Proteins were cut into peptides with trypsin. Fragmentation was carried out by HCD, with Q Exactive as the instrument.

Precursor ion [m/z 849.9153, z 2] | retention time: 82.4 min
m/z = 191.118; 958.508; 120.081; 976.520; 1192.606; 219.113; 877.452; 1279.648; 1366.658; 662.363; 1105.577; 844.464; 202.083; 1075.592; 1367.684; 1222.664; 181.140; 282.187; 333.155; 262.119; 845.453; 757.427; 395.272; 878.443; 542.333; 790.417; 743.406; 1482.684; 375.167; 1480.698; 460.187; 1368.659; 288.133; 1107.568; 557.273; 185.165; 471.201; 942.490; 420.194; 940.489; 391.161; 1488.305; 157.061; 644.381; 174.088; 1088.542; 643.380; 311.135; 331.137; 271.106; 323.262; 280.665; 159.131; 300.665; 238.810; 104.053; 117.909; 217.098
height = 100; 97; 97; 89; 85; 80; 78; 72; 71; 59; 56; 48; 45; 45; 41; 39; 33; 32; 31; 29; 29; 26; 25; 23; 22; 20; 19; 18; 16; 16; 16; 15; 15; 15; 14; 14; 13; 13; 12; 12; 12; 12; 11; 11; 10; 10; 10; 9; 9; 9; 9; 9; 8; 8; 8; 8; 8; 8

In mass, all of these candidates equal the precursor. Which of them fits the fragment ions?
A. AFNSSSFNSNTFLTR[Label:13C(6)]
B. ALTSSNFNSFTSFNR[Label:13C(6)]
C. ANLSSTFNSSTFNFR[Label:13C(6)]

Answer: A
Matched b and y ions by option: 16 for A, 1 for B and 1 for C.

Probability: 99%
Identified fragments:
191.118,a2
958.508,y8
120.081,imm. F
1192.606,y10
219.113,b2
1279.648,y11
1366.658,y12
1105.577,y9
844.464,y7
202.083,NS internal
181.140,y1
282.187,y2
333.155,b3
262.119,FN internal
757.427,y6
395.272,y3
542.333,y4
1480.698,y13
420.194,b4
940.489,y8-H2O
174.088,NS-CO internal
1088.542,y9-NH3
643.380,y5